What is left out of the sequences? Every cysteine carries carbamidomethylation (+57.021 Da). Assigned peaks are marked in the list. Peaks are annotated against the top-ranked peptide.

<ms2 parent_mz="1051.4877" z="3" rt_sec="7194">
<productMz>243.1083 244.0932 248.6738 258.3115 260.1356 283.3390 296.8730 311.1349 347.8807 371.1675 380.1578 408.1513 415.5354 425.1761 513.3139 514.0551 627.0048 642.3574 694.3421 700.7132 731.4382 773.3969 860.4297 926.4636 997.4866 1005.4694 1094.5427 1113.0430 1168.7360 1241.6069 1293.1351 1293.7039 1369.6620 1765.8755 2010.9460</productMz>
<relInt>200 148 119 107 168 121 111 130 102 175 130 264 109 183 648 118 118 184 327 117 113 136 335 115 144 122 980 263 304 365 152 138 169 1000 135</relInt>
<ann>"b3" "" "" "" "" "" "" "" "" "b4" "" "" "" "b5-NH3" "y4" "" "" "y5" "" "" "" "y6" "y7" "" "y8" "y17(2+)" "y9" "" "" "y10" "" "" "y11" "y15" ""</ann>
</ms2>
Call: AGNQAQMDITLDEGPLEQFPHSMEPQLR - 0.90
Formula: C134H210N38O46S2 | Calculated mass: 3151.4703 Da | Mass error: -9.2 ppm | Explained intensity: 58% | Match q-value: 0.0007 | From protein: Ribosome assembly factor mrt4 (mrto4, A0A8C4E3J1) | Measured neutral mass: 3151.441 Da

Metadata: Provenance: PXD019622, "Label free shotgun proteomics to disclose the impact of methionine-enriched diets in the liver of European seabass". The biological source of the sample is Dicentrarchus labrax. Sample conditions: material: liver; time: 85 days of feeding. Peptides were generated by digestion with trypsin. Acquisition was done on Q Exactive.